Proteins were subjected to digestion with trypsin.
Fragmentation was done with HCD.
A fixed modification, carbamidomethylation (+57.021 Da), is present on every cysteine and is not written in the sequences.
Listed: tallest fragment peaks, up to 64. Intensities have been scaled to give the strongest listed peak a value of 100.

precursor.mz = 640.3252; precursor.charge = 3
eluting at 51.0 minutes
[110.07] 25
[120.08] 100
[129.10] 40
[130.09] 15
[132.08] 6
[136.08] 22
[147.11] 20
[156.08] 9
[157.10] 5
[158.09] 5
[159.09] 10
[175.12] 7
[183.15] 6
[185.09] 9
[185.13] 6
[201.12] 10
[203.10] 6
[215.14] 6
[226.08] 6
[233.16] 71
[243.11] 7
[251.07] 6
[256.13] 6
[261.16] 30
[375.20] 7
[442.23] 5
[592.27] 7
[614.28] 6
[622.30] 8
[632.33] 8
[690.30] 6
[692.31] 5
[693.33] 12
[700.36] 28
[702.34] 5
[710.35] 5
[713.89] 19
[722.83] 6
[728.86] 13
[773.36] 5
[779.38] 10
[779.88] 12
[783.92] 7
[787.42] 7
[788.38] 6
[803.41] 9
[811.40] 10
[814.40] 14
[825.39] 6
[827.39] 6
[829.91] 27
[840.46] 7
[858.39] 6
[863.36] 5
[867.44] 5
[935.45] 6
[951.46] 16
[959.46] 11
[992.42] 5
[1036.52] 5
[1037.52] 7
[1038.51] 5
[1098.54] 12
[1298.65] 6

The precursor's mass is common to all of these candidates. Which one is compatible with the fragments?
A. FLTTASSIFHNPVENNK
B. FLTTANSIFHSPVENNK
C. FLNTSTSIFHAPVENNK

(A)
Totals of matched b and y ions: 11 for A, 8 for B and 5 for C.

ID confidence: 0.99
Peaks accounted for:
110.07 → imm H
120.08 → imm F
129.10 → y1-H2O
130.09 → y1-NH3
147.11 → y1
185.09 → int(TT-H2O)
201.12 → int(SI)
203.10 → int(TT)
215.14 → int(LT)
233.16 → a2
261.16 → b2
375.20 → y3
700.36 → y6
728.86 → y13++
779.38 → y14++
779.88 → y14++ M+1
814.40 → y7
829.91 → b15++
951.46 → y8
1098.54 → y9
1298.65 → y11